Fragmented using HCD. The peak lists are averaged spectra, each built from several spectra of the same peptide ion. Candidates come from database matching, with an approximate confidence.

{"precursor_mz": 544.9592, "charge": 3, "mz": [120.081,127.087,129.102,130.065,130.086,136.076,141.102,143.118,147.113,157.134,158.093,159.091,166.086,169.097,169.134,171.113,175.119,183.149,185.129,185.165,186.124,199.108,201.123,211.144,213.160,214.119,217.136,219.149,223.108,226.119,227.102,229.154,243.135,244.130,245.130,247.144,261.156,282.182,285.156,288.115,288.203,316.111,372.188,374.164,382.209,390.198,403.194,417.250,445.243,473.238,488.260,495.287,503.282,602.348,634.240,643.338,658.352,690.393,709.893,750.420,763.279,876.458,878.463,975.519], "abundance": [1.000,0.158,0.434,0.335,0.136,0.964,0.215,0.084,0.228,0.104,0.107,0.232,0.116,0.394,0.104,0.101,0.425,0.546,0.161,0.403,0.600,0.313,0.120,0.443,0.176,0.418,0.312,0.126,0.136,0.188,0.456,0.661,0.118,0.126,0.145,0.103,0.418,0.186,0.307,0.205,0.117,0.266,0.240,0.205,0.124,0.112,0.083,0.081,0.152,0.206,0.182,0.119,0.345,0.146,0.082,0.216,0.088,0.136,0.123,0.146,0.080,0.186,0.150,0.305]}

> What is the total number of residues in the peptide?
It has 14 residues.

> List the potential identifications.
NVAPIYPEFVIENK, probability 99%

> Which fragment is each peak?
- imm(F), 120.08
- y1-H2O, 129.10
- y1-NH3, 130.09
- imm(Y), 136.08
- y1, 147.11
- a2, 186.12
- b2, 214.12
- y2-NH3, 244.13
- y2, 261.16
- int API, 282.18
- b3, 285.16
- y3-H2O, 372.19
- b4, 382.21
- y3, 390.20
- int APIY, 445.24
- int PEFV, 473.24
- y8++, 488.26
- b5, 495.29
- y4, 503.28
- y5, 602.35
- b6, 658.35
- y7, 878.46
- y8, 975.52

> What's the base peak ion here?
m/z 120.081: imm(F), the immonium ion of phenylalanine.